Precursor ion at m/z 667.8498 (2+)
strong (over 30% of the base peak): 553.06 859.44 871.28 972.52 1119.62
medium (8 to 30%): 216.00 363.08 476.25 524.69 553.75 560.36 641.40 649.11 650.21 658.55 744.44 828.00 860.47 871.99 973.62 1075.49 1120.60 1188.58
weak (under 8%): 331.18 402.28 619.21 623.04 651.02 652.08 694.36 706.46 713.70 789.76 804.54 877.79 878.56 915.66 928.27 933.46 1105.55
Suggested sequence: SQFIDDNLAALK
Probability correct: 0.99
Modified residues: none
Chemical formula: C59H95N15O20
Theoretical neutral mass: 1333.6878 Da
Precursor error: -2.0 ppm
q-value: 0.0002
Precursor neutral mass: 1333.685 Da
Residues whose order the peaks leave open: S1-Q2, N7-L8
What each peak is:
mz,ion
331.18,y3
402.28,y4
744.44,y7
859.44,y8
972.52,y9
1119.62,y10
560.36,y10^2
216.00,b2
363.08,b3
476.25,b4
706.46,b6
933.46,b8
1075.49,b10
1188.58,b11
860.47,y8 M+1
973.62,y9 M+1
1120.60,y10 M+1

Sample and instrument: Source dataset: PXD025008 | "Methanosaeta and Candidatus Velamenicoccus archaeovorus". Metaproteomics of a methanogenic limonene-degrading enrichment culture containing Methanosaeta and the Omnitrophica (OP3) epibiont Candidatus Velamenicoccus archaeovorus, to study its predatory metabolism. Two replicate cultures were split by differential centrifugation into three cell fractions (10kS cells, 100S aggregates, 100S cells), each separated by SDS-PAGE into 10 gel slices. Sample conditions: run type: fraction series; organism: Methanosaeta and Candidatus Velamenicoccus archaeovorus (enrichment culture); material: cells; medium: methanogenic medium with limonene as carbon source; extract: 10 000 S pellet (10kS cells); fraction: gel slice 04. The digestion used trypsin. The peptide ions were fragmented by CID; the mass spectrometer was LTQ Orbitrap Velos. Fragments were measured at unit resolution, so match them within 0.5 m/z.